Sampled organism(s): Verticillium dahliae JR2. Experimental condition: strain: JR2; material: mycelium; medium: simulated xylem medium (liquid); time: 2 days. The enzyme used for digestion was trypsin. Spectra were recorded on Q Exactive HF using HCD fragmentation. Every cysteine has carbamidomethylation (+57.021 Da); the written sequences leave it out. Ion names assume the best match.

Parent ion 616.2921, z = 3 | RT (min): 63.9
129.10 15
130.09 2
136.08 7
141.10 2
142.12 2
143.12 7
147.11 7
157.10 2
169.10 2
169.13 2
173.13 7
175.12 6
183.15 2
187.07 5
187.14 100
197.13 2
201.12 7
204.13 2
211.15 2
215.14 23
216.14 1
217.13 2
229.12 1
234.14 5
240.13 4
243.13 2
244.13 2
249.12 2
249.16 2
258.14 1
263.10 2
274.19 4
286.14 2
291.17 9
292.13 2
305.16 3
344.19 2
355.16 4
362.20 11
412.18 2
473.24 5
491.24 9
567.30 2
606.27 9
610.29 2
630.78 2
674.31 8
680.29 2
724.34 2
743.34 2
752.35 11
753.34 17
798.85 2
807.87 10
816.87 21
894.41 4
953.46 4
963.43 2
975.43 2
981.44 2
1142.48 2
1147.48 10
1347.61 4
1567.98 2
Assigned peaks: 129.10 -> y1-H2O; 130.09 -> y1-NH3; 147.11 -> y1; 157.10 -> GV internal; 173.13 -> SI-CO internal; 187.07 -> EG internal; 187.14 -> a2; 197.13 -> b2-H2O; 201.12 -> SI internal; 215.14 -> b2; 216.14 -> y2-H2O; 234.14 -> y2; 240.13 -> SIG-H2O internal; 243.13 -> LE internal; 244.13 -> GVS internal; 258.14 -> SIG internal; 263.10 -> FD internal; 286.14 -> EGV internal; 291.17 -> y3; 362.20 -> y4; 473.24 -> y5-H2O; 491.24 -> y5; 606.27 -> y6; 610.29 -> precursor-H2O+++; 674.31 -> y13++; 752.35 -> y15++; 753.34 -> y7; 807.87 -> y16-H2O++; 816.87 -> y16++; 894.41 -> b9; 953.46 -> y9; 981.44 -> b10; 1147.48 -> y11; 1347.61 -> y13
Candidate: TLEGVSIGDSLFDEAGSK and a sodium ion in place of a proton (+21.982 Da), position not fixed by the fragments
Assignment confidence: 90%
Observed mass: 1845.854 Da